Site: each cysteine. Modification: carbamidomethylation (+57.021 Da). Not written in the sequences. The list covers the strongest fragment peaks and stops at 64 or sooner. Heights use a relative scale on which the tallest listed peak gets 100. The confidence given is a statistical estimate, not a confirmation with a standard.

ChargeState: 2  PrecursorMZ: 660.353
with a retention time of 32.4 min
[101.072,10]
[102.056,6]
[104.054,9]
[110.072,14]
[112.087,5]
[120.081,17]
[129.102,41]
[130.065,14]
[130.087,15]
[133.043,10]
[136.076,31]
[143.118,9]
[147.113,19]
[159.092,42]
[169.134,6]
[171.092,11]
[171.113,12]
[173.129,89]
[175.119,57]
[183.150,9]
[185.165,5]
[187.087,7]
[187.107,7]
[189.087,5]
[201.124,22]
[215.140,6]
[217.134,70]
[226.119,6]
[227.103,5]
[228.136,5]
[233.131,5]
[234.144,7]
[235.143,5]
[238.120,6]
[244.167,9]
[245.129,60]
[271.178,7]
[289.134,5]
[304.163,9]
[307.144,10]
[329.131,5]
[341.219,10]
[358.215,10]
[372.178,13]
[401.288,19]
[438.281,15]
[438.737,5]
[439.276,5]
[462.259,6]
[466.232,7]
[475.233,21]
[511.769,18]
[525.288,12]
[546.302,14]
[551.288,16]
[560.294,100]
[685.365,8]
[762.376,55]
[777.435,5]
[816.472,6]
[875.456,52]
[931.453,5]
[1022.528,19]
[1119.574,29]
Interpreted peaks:
* 175.12 = y1+ +R
* 304.16 = y2+ +E
* 546.30 = y4+ +NK
* 762.38 = y6+ +TD
* 875.46 = y7+ +L
* 1022.53 = y8+ +F
* 511.77 = y8++
* 1119.57 = y9+ +P
* 560.29 = y9++
* 201.12 = b2+ +SL
* 551.29 = y9-H2O++
* 173.13 = a2+
* 215.14 = internal LT
* 217.13 = internal PF-CO
* 245.13 = internal PF
* 358.22 = internal LPF
* 102.06 = immonium E
* 112.09 = immonium R-NH3
* 120.08 = immonium F
Top hit: SLPFLTDNKER
Confidence: 0.99
Chemical formula: C58H94N16O19
Matched intensity: 57%
Cleavages seen: 7 of 10
From protein: Complement C4 (LOC106573398, A0ABM3EVL7)
Location: 1153-1163
Organism: Salmo salar
Measured neutral mass: 1318.691 Da

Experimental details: Derived from Salmo salar. Sample conditions: material: blood serum. Digestion of the proteins employed trypsin. Mass spectrometer: Q Exactive. Fragmentation method: HCD.